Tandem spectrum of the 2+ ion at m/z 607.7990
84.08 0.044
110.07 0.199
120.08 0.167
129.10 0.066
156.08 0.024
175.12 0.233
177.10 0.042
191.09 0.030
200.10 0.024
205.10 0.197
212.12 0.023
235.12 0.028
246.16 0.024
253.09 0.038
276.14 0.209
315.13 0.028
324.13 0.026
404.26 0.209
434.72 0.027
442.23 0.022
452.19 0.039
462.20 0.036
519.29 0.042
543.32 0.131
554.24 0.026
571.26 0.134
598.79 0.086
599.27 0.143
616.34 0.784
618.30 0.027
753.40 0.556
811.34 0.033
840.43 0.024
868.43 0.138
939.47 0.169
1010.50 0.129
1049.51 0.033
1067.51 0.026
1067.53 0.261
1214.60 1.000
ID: FGAADHPDTKR
Confidence in the match: 0.99
Runners-up: none
Formula: C52H79N17O17
Calculated monoisotopic mass: 1213.5840 Da
Precursor mass error: -0.4 ppm
Share of listed intensity explained: 92%
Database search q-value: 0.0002
Protein: Phosphoribosylformylglycinamidine synthase subunit PurL (purL, A0ABY3Z3V4)
Protein positions: 143-153
Protein's organism: Streptomyces rimosus
Measured neutral mass: 1213.583 Da
Annotated peaks: 1214.60 (parent), 616.34 (y5), 753.40 (y6), 1067.53 (y10), 175.12 (y1), 404.26 (y3), 276.14 (b3), 110.07 (imm(H)), 205.10 (b2), 939.47 (y8), 120.08 (imm(F)), 599.27 (b6), 868.43 (y7), 571.26 (a6), 1010.50 (y9), 598.79 (parent-H2O^2+), 84.08 (imm(K-NH3)), 519.29 (y4), 177.10 (a2), 253.09 (int. DH), 462.20 (b5), 811.34 (b8), 1049.51 (y10-H2O), 235.12 (int. HP), 315.13 (int. GAAD), 434.72 (y7^2+), 324.13 (int. ADH), 200.10 (int. GAA), 442.23 (int. PDTK)

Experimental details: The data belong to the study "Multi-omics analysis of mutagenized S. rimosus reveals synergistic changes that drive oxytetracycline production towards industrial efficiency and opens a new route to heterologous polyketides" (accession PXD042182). Taxon: Streptomyces rimosus subsp. rimosus. Conditions of this sample: material: cells. Cleaved with trypsin. Instrument for these spectra: Q Exactive HF. The peak lists were processed by MaxQuant, which moves fragments of known charge to their 1+ m/z.